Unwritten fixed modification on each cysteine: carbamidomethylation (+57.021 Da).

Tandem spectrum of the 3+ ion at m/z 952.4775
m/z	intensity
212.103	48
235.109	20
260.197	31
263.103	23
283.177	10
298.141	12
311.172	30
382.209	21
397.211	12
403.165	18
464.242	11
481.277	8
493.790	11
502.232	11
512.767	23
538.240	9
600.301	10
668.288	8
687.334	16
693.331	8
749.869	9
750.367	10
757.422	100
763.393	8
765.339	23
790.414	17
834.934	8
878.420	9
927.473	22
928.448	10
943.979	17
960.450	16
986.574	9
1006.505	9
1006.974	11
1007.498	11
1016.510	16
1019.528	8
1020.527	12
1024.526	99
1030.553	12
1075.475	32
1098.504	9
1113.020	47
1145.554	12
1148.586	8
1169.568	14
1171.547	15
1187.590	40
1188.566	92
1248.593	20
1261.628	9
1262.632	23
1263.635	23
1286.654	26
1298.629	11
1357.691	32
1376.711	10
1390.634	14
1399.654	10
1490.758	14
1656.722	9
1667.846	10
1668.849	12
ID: no reliable match
Observed mass: 2854.411 Da

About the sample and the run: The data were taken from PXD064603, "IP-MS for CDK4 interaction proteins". Sample: Homo sapiens. Experimental condition: strain: HEK-293T; material: cells; genotype: Flag empty vector; treatment: anti-Flag immunoprecipitation; time: 48 h after transfection; extract: Flag M2-agarose pull-down, SDS-PAGE. The sample was digested using trypsin. Instrument: Orbitrap Fusion Lumos, HCD.